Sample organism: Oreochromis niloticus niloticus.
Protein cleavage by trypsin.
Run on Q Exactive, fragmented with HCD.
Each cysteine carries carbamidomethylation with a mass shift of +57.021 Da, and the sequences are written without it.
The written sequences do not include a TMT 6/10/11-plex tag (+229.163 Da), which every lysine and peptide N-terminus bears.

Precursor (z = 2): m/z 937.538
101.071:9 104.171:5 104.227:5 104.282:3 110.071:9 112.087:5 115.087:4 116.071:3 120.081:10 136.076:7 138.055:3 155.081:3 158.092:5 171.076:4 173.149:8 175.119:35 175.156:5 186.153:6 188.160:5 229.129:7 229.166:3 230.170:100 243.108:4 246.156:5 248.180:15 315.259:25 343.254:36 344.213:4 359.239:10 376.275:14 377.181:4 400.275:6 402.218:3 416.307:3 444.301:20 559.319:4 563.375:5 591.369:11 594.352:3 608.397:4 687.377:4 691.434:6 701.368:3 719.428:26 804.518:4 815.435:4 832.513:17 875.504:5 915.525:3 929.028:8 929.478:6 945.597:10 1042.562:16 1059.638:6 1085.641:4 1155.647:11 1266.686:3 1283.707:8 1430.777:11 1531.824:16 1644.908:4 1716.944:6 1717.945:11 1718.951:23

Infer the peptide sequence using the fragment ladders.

Precursor (2+) at m/z 937.538: neutral mass 1873.061 Da.

y ladder from the C-terminus, baseline water + proton = 19.018:
y1 175.119: +156.101 = R
y2 246.156: +71.037 = A
y3 359.239: +113.083 = L/I
y5 559.319: +200.080 = a gap, perhaps A + E
y6 687.377: +128.058 = Q
y7 815.435: +128.058 = Q
y8 929.478: +114.043 = N
y9 1042.562: +113.084 = L/I
y10 1155.647: +113.085 = L/I
y11 1283.707: +128.060 = Q
y12 1430.777: +147.070 = F
y13 1531.824: +101.047 = T
Difference between MH+ and the last y ion: 342.24 = L/I with the terminal +229.16

Starting from a proton (1.007), the b series reads from the N-terminus:
b1 343.254: +342.247 = L/I with the terminal +229.16
b2 444.301: +101.047 = T
b3 591.369: +147.068 = F
b4 719.428: +128.059 = Q
b5 832.513: +113.085 = L/I
b6 945.597: +113.084 = L/I
b7 1059.638: +114.041 = N

What the steps support is LTFQLLNQQ[200.080]LAR; they leave the rest open. L is written for L/I.

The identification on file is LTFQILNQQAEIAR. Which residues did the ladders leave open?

200.080: AE, 200.080 by calculation
Its calculated mass is 1873.062 Da, and the precursor gives 1873.061.

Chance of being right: 99%
Marked peaks:
Imm-Q 101.071
Imm-R-NH3 112.087
Imm-F 120.081
y1-NH3 158.092
y1 175.119
y2-NH3 229.129
tag ion 230.170
int. NQ 243.108
y2 246.156
a1 315.259
b1 343.254
y3 359.239
int. TFQ 377.181
a2 416.307
b2 444.301
y5 559.319
a3 563.375
b3 591.369
y6 687.377
a4 691.434
b4 719.428
a5 804.518
y7 815.435
b5 832.513
parent-NH3 2+ 929.028
y8 929.478
b6 945.597
y9 1042.562
b7 1059.638
y10 1155.647
y11-NH3 1266.686
y11 1283.707
y12 1430.777
y13 1531.824